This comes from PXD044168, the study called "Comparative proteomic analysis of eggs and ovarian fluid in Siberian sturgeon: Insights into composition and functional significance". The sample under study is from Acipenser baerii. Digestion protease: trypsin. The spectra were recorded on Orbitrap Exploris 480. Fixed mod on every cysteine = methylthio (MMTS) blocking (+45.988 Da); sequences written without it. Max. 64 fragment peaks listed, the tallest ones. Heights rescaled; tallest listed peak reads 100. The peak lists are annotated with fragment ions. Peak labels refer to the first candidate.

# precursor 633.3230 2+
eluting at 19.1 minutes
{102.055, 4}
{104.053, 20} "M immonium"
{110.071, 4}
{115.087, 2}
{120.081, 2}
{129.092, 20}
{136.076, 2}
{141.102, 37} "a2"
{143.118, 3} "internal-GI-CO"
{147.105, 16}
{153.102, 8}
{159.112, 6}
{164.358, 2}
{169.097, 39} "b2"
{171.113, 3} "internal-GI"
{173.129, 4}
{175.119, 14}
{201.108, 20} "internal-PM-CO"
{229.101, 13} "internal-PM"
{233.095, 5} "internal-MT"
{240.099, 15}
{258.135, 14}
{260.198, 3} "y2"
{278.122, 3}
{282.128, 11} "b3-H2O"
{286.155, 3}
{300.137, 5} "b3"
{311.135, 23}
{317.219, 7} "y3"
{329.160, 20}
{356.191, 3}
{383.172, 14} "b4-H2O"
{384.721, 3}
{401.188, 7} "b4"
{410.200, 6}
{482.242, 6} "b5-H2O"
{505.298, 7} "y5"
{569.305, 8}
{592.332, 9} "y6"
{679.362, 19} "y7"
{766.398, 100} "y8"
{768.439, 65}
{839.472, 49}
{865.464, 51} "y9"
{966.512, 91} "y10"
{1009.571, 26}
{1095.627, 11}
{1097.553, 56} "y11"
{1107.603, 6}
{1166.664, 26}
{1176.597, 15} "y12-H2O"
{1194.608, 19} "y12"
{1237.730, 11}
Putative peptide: APMTVSSSSTGIK 99%
Modified residues: none | Bond coverage: 10 of 12 | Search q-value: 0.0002 | Order taken from the database: S9-T10, I12-K13